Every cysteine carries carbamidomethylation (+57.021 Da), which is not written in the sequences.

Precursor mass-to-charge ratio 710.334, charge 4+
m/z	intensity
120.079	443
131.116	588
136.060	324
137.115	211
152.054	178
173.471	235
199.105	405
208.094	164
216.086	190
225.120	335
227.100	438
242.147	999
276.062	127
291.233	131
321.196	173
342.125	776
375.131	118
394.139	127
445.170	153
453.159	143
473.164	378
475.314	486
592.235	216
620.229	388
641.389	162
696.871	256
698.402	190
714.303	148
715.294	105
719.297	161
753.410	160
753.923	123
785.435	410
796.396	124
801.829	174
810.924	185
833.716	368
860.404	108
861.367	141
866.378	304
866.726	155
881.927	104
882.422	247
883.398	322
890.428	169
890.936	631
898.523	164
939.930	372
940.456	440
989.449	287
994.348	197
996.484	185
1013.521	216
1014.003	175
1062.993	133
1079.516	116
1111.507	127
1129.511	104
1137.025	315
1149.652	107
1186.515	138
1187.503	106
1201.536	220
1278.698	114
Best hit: IQPEDMFVCDINEK[Label:13C(6)15N(2)]DISGPS[Phospho]PSK[Label:13C(6)15N(2)]K[Label:13C(6)15N(2)] - 98%
Chemical formula: C99[13C]18H189N24[15N]6O44PS2
Calculated monoisotopic mass: 2837.3079 Da
Matched intensity: 75%
Measured neutral mass: 2837.307 Da
Marked peaks:
immonium F: 120.079
y1-H2O: 137.115
int PE-CO: 199.105
b2-NH3: 225.120
int PE: 227.100
b2: 242.147
int CD: 276.062
y2: 291.233
b3-H2O: 321.196
int PED: 342.125
int VCD: 375.131
int DMF: 394.139
int PEDM: 473.164
y4: 475.314
int PEDMF: 620.229
y6-H3PO4: 641.389
y13-H3PO4^2: 696.871
y7-H3PO4: 698.402
b6: 714.303
int PEDMFV: 719.297
y14-H3PO4^2: 753.410
y14-H3PO4^2 iso1: 753.923
y8-H3PO4: 785.435
y7: 796.396
y15-H3PO4^2: 810.924
b7: 861.367
y22^3: 866.378
y22^3 iso1: 866.726
y8: 883.398
y16-H3PO4^2: 890.936
y9-H3PO4: 898.523
y16^2: 939.930
y17-H3PO4^2: 940.456
y17^2: 989.449
y9: 996.484
y10-H3PO4: 1013.521
y18-H3PO4^2: 1014.003
y18^2: 1062.993
y19-H3PO4^2: 1079.516
y10: 1111.507
y20-H3PO4^2: 1137.025
y11-H3PO4: 1149.652
y21-H3PO4^2: 1201.536
y12-H3PO4: 1278.698

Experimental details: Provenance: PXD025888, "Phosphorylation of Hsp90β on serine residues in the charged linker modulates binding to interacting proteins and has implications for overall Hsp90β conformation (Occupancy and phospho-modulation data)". Organism: Homo sapiens. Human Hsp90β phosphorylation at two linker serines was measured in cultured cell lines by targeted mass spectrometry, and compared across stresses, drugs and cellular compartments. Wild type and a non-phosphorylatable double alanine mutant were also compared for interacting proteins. The instrument in this experiment was Orbitrap Fusion.